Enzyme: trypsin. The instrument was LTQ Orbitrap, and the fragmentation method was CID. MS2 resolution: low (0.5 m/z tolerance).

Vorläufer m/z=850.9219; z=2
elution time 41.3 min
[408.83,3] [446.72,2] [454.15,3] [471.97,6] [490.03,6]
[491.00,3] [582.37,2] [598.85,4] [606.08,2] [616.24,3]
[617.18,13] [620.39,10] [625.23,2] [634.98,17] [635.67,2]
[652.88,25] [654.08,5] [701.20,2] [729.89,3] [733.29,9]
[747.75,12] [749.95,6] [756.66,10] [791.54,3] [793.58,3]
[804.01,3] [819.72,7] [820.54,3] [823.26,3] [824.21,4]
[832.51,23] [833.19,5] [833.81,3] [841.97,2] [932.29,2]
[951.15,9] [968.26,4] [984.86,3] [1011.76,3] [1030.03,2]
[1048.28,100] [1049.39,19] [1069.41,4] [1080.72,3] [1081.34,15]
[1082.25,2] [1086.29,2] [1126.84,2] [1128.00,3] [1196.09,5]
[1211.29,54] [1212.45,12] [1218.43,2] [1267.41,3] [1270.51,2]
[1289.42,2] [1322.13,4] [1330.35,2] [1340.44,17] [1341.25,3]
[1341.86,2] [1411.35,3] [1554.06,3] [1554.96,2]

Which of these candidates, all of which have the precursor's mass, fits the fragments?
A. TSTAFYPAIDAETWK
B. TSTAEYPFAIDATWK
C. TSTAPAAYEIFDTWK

Selected: B, TSTAEYPFAIDATWK. b and y ions matched to peaks: 6 for A, 18 for B and 5 for C.

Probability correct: 99%
Annotated peaks: 1048.28: y_9 | 1211.29: y_10 | 652.88: b_6 | 1049.39: y_9 M+1 | 1340.44: y_11 | 634.98: b_6-H2O | 1081.34: b_10 | 747.75: y_13-H2O^2 | 1212.45: y_10 M+1 | 756.66: y_13^2 | 951.15: y_8 | 733.29: y_6 | 749.95: b_7 | 490.03: b_5 | 471.97: b_5-H2O | 968.26: b_9 | 1267.41: b_12 | 1341.25: y_11 M+1 | 1411.35: y_12 | 606.08: y_10^2 | 1082.25: b_10 M+1